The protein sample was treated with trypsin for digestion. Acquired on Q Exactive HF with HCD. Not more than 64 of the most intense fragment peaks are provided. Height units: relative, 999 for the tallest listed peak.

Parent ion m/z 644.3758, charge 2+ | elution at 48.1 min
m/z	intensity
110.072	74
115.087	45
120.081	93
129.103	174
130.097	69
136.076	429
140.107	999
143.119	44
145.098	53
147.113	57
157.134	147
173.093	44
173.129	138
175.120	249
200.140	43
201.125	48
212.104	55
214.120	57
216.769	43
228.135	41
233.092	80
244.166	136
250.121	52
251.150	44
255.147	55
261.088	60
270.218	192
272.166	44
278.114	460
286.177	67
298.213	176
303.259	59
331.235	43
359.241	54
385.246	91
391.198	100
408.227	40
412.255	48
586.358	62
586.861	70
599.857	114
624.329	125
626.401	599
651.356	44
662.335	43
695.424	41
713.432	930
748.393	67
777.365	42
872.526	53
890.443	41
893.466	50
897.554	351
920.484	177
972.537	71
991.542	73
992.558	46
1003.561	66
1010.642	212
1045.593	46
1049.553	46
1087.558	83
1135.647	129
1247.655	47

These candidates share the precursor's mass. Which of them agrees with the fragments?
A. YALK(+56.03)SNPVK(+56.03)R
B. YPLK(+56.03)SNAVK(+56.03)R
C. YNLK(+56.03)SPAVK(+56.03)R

Option C. Matching the b and y ions to the spectrum gives 2 for A, 2 for B and 8 for C.

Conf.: 90%
Identified fragments:
  175.120 y1 +R
  359.241 y2 +K(+56.03)
  626.401 y5 +PAV
  713.432 y6 +S
  897.554 y7 +K(+56.03)
  1010.642 y8 +L
  278.114 b2 +YN
  391.198 b3 +L
  695.424 y6-H2O
  261.088 b2-NH3
  250.121 a2
  200.140 internal NL-CO
  228.135 internal NL
  270.218 internal LK(+56.03)-CO
  298.213 internal LK(+56.03)
  385.246 internal LK(+56.03)S
  412.255 internal NLK(+56.03)
  136.076 Y immonium